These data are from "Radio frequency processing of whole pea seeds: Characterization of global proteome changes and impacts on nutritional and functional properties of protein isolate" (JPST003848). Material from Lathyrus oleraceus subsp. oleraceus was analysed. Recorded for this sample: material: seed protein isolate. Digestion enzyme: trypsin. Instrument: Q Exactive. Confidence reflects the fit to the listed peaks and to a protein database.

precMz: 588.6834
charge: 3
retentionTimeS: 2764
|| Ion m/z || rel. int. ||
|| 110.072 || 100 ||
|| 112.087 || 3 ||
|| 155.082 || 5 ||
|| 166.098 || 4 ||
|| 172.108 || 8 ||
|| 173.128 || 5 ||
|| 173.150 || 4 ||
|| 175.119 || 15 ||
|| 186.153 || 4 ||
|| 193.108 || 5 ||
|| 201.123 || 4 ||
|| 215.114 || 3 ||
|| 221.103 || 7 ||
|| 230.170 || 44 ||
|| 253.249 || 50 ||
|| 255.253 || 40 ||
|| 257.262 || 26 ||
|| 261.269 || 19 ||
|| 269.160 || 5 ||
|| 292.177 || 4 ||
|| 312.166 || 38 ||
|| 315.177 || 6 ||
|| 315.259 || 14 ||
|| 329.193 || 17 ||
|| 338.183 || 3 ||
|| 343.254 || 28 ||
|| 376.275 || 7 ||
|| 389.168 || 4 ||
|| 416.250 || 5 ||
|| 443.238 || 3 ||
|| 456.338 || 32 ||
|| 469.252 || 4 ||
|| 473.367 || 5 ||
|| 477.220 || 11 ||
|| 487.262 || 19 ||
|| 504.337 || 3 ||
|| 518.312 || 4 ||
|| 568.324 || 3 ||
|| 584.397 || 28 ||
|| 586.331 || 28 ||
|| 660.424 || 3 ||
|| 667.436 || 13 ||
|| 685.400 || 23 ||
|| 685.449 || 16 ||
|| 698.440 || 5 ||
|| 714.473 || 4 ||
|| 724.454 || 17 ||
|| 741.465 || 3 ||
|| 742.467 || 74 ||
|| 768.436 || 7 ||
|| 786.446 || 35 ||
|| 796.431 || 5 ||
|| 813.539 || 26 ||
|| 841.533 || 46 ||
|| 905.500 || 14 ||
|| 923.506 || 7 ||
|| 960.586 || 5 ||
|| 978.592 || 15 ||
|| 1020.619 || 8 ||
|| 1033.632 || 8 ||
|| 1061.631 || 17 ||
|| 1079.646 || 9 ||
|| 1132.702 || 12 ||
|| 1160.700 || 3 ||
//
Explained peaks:
mz,ion
110.072,H immonium
112.087,R-NH3 immonium
155.082,internal PG
173.128,internal TV-CO
175.119,y1
201.123,internal TV
215.114,y2-NH3
230.170,tag ion
312.166,y3-NH3
315.259,a1
329.193,y3
338.183,internal VHT
343.254,b1
456.338,b2
469.252,y5-H2O
487.262,y5
568.324,y6-H2O
584.397,b3
586.331,y6
667.436,b4-H2O
685.400,y7
685.449,b4
714.473,a5
724.454,b5-H2O
742.467,b5
768.436,y8-H2O
786.446,y8
813.539,a6
841.533,b6
905.500,y9-H2O
923.506,y9
960.586,b7-H2O
978.592,b7
1061.631,b8-H2O
1079.646,b8
1160.700,b9-H2O
Putative peptide: [TMT6plex]-ILQTGVHTVVGTPGR (firm, 99%)
Mods: a TMT 6/10/11-plex tag on the N-terminus
Error: +1.5 ppm
Matched intensity: 73%
Bond coverage: 12 of 14
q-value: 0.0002